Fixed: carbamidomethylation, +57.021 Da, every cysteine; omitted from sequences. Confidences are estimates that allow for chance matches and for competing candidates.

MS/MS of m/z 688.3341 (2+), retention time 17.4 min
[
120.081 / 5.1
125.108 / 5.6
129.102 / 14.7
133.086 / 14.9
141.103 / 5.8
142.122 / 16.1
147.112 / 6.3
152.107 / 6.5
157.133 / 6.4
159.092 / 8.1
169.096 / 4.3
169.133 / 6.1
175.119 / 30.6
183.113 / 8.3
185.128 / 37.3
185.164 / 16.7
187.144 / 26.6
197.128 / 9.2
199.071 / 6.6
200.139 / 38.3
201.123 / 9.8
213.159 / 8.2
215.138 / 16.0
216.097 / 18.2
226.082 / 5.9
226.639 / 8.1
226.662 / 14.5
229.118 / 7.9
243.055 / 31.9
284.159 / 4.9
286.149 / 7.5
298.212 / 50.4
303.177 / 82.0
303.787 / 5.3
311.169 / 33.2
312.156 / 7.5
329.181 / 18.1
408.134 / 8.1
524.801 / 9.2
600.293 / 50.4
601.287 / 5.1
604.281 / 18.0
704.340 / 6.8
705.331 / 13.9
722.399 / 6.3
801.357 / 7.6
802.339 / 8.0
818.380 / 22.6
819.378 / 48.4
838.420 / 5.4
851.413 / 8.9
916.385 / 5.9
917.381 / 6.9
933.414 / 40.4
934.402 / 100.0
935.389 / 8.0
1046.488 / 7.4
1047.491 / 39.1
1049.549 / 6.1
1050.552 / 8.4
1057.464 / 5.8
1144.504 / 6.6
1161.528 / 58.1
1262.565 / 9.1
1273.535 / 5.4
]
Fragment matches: 175.119 [y1]; 303.177 [y2]; 604.281 [y4]; 705.331 [y5]; 819.378 [y6]; 934.402 [y7]; 1047.491 [y8]; 1161.528 [y9]; 1262.565 [y10]; 215.138 [b2]; 329.181 [b3]; 286.149 [y2-NH3]; 801.357 [y6-H2O]; 802.339 [y6-NH3]; 916.385 [y7-H2O]; 917.381 [y7-NH3]; 1144.504 [y9-NH3]; 197.128 [b2-H2O]; 311.169 [b3-H2O]; 312.156 [b3-NH3]; 187.144 [a2]; 201.123 [int. ID-CO]; 216.097 [int. TN]; 229.118 [int. ID]; 159.092 [W immonium]
Best hit: LTNIDNTWN(+0.98)QR [0.98]
Molecular formula: C58H90N18O21; Calculated monoisotopic mass: 1374.6528 Da; Mass error: +0.6 ppm; Intensity explained: 53%; Backbone bonds with an ion: 9 of 10; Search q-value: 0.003; Source protein: Uncharacterized protein YgiM (ygiM, P0ADU0); Protein positions: 109-119; Species: Escherichia coli; Precursor neutral mass: 1374.654 Da

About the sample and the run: The sample was taken from Escherichia coli. Experimental condition: strain: JW0336 (Keio collection, lacI deletion); material: affinity-purified Pdu microcompartments; treatment: L-arabinose induction; dose: 0.4% L-arabinose; time: 1 h induction; medium: M9 minimal medium with 0.2% glucose; extract: SDS-PAGE gel band tryptic digest; method: nanoLC C18, solariX XR FT-ICR, HCD MS/MS. Protein cleavage by trypsin. Ion dissociation was performed by HCD.